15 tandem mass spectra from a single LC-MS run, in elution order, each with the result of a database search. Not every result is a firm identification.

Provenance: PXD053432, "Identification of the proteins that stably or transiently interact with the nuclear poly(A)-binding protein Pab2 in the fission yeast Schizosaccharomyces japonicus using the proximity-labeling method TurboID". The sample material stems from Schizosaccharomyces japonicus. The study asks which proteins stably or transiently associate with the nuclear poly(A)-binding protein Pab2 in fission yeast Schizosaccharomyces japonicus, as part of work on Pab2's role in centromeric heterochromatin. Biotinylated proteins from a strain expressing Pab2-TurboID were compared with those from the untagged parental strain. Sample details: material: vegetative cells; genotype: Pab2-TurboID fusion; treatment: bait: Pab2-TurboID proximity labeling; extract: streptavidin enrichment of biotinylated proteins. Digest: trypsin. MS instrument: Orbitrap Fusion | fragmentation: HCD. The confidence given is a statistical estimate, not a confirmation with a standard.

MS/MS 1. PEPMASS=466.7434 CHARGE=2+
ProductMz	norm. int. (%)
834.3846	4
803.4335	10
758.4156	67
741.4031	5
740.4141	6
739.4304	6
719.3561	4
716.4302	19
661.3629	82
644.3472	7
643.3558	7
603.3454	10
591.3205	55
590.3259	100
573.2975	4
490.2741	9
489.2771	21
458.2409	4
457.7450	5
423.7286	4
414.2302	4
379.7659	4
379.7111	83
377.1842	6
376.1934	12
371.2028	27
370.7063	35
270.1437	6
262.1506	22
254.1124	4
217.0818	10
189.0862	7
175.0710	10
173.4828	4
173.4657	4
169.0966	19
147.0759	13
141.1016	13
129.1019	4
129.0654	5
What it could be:
1) QSLDNLSR: 40%
Peaks accounted for: 262.1506 [y2]; 457.7450 [precursor-H2O^2+]; 489.2771 [y4]

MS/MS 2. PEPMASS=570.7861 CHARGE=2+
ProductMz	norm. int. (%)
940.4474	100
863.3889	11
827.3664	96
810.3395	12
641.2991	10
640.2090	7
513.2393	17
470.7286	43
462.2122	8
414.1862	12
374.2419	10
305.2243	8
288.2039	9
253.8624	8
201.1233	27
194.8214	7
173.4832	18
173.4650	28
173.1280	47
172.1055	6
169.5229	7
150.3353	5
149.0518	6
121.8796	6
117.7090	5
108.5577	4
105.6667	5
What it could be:
1) SILGEQHNDK: 90%
Peaks accounted for: 173.1280 [a2]; 201.1233 [b2]; 414.1862 [y7^2+]; 462.2122 [y8-NH3^2+]; 470.7286 [y8^2+]; 513.2393 [y4]; 641.2991 [y5]; 810.3395 [y7-NH3]; 827.3664 [y7]; 940.4474 [y8]

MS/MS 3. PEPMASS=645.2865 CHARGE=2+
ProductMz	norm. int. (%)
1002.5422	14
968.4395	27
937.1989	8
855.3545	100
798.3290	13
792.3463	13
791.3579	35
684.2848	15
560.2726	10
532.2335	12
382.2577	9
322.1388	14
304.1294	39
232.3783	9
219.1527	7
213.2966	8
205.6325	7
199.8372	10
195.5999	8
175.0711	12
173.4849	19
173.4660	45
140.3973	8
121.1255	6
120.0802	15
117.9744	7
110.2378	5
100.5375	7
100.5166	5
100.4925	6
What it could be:
1) SSFLGNSEM(+15.99)SSK: 90%
Peaks accounted for: 120.0802 [imm. F]; 175.0711 [b2]; 304.1294 [b3-H2O]; 322.1388 [b3]; 684.2848 [y6]; 798.3290 [y7]; 855.3545 [y8]; 968.4395 [y9]

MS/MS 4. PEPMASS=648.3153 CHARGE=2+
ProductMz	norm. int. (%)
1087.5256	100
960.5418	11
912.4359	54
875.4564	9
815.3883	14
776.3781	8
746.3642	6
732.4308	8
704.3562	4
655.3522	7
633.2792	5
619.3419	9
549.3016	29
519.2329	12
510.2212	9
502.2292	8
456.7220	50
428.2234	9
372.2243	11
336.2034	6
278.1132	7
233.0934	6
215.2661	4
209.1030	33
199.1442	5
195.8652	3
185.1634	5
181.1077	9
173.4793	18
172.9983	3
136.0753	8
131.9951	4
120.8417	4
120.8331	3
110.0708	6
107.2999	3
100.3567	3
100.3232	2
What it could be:
1) HAPDVTEEELR: 65%
Peaks accounted for: 110.0708 [imm. H]; 181.1077 [a2]; 209.1030 [b2]; 776.3781 [y6]; 875.4564 [y7]; 1087.5256 [y9]

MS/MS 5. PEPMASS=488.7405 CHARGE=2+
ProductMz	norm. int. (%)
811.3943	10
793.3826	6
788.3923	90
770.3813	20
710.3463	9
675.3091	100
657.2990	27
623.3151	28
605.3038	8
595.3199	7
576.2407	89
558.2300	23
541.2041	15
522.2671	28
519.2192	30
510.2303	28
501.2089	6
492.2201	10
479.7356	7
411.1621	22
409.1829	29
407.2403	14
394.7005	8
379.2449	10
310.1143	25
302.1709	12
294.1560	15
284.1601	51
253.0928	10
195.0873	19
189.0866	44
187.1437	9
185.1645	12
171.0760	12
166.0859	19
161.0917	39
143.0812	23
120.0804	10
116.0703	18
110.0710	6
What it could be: none found

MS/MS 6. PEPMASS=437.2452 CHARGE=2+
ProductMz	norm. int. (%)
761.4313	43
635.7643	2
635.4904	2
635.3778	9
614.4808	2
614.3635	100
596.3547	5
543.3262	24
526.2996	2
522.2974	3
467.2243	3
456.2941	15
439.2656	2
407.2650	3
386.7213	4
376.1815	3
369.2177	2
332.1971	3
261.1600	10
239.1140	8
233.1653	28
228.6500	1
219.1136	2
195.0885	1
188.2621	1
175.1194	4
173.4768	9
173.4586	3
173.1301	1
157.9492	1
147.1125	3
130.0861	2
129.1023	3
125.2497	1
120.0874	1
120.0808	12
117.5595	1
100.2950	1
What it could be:
1) THLDFLK: 80%
Peaks accounted for: 120.0808 [imm. F]; 129.1023 [y1-H2O]; 130.0861 [y1-NH3]; 147.1125 [y1]; 239.1140 [b2]; 386.7213 [y6^2+]; 407.2650 [y3]; 467.2243 [b4]; 522.2974 [y4]; 635.3778 [y5]
Further peaks fit a co-eluting peptide: IFASPIAR, charge 2, m/z 437.76; its peaks: 175.1194 [y1]; 261.1600 [b2]; 332.1971 [b3]; 456.2941 [y4]; 543.3262 [y5]; 614.3635 [y6]; 761.4313 [y7]

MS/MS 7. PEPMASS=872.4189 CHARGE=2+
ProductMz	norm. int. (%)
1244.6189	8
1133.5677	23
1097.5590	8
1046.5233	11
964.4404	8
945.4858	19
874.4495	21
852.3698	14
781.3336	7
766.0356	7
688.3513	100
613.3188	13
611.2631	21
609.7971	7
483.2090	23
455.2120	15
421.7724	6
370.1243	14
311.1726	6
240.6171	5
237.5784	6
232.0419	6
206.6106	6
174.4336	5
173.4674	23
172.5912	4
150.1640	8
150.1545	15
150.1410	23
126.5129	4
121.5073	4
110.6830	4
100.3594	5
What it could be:
1) (-17.03)-QEEIQSTASVPEDTVK: 90%
Peaks accounted for: 370.1243 [b3]; 455.2120 [a4]; 483.2090 [b4]; 611.2631 [b5]; 688.3513 [y6]; 781.3336 [b7-H2O]; 852.3698 [b8-H2O]; 874.4495 [y8]; 945.4858 [y9]; 1046.5233 [y10]; 1133.5677 [y11]

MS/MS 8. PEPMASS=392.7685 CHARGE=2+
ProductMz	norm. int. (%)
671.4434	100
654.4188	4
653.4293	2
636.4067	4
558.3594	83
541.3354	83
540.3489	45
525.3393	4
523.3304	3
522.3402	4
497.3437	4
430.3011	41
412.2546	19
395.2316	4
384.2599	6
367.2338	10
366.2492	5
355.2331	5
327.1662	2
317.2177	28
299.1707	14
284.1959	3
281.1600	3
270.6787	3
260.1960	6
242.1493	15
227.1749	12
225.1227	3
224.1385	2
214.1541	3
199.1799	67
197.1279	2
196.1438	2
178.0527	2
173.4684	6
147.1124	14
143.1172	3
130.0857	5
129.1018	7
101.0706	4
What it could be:
1) LLQLGIK: 95%
Peaks accounted for: 101.0706 [imm. Q]; 129.1018 [y1-H2O]; 130.0857 [y1-NH3]; 147.1124 [y1]; 199.1799 [a2]; 214.1541 [internal-LQ-CO]; 227.1749 [b2]; 242.1493 [internal-LQ]; 260.1960 [y2]; 284.1959 [internal-LGI]; 299.1707 [internal-QLG]; 317.2177 [y3]; 355.2331 [b3]; 412.2546 [internal-LQLG]; 430.3011 [y4]; 497.3437 [a5]; 525.3393 [b5]; 541.3354 [y5-NH3]; 558.3594 [y5]; 654.4188 [y6-NH3]; 671.4434 [y6]

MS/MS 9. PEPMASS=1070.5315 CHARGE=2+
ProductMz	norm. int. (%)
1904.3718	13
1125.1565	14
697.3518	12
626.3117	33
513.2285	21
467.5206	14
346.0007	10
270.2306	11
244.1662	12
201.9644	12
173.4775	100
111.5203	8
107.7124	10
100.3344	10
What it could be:
1) (-17.03)-QTTAQLAAGNSENTVAGGIEPK: 60%
Peaks accounted for: 244.1662 [y2]; 513.2285 [b5]; 626.3117 [b6]; 697.3518 [b7]

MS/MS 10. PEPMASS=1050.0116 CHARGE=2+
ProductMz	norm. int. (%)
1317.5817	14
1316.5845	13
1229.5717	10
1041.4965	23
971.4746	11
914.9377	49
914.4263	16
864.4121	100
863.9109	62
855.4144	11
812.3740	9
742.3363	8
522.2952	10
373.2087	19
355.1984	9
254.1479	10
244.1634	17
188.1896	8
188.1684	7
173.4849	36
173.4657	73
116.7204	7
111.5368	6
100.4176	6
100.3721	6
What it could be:
1) ASITPAELSSSKDEFYEPK: 90%
Peaks accounted for: 244.1634 [y2]; 254.1479 [b3-H2O]; 355.1984 [b4-H2O]; 373.2087 [b4]; 812.3740 [y6]; 863.9109 [b16^2+]; 864.4121 [b16^2+ isotope]; 914.4263 [y16^2+]; 1041.4965 [precursor-NH3^2+]; 1229.5717 [y10]; 1316.5845 [y11]; 1317.5817 [y11 isotope]

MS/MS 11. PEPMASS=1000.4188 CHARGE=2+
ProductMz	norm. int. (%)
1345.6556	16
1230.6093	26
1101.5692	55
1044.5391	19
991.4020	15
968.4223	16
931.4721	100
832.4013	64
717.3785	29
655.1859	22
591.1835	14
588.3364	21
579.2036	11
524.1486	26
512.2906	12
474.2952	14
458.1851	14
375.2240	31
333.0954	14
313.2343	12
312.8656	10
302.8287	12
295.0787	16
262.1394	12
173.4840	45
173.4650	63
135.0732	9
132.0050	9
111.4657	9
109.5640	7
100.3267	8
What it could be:
1) M(+15.99)M(+15.99)DNMDEGIVDENVLDK: 99%
Peaks accounted for: 262.1394 [y2]; 295.0787 [b2]; 375.2240 [y3]; 458.1851 [internal-VDEN]; 474.2952 [y4]; 524.1486 [b4]; 588.3364 [y5]; 655.1859 [b5]; 717.3785 [y6]; 832.4013 [y7]; 931.4721 [y8]; 968.4223 [precursor-CH4SO^2+]; 991.4020 [precursor-H2O^2+]; 1044.5391 [y9]; 1101.5692 [y10]; 1230.6093 [y11]; 1345.6556 [y12]

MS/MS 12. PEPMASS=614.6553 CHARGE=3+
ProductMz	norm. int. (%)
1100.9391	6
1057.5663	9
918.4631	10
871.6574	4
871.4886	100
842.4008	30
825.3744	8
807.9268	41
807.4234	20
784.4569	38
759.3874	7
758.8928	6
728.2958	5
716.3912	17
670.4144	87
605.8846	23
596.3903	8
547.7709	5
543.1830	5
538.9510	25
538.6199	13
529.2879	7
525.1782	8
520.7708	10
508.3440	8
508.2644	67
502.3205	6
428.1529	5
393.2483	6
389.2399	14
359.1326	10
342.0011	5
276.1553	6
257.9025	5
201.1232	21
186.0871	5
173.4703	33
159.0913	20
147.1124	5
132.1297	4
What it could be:
1) DIPSDEKDLLAQQIEK: 90%
Peaks accounted for: 147.1124 [y1]; 201.1232 [a2]; 276.1553 [y2]; 389.2399 [y3]; 538.6199 [y14^3+]; 538.9510 [y14^3+ isotope]; 716.3912 [y6]; 758.8928 [y13^2+]; 759.3874 [y13^2+ isotope]; 807.4234 [y14^2+]

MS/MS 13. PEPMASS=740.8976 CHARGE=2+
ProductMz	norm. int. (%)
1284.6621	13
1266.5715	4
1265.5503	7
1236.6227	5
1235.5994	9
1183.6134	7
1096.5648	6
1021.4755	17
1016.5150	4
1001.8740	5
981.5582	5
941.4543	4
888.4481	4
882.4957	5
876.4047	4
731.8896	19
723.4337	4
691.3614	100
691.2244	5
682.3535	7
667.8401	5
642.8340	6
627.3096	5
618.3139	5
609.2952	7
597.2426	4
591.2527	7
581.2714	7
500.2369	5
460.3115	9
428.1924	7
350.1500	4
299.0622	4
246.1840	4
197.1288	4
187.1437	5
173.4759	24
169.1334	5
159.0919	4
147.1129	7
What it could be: no reliable match

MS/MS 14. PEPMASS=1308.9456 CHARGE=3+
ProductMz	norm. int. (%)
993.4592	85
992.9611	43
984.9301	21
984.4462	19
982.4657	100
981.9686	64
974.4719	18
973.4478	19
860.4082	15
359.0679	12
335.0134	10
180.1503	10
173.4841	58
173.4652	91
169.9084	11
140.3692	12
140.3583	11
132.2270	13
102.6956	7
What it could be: no reliable match

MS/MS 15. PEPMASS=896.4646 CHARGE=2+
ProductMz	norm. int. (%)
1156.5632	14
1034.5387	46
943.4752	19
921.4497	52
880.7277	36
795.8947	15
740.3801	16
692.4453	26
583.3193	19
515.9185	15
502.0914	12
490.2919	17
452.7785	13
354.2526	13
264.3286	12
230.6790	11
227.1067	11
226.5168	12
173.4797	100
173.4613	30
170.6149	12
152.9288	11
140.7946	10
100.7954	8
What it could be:
1) IDSLDTLISQSETLEK: 60%
Peaks accounted for: 490.2919 [y4]; 740.3801 [b7-H2O]; 921.4497 [y8]; 1034.5387 [y9]; 1156.5632 [b11-NH3]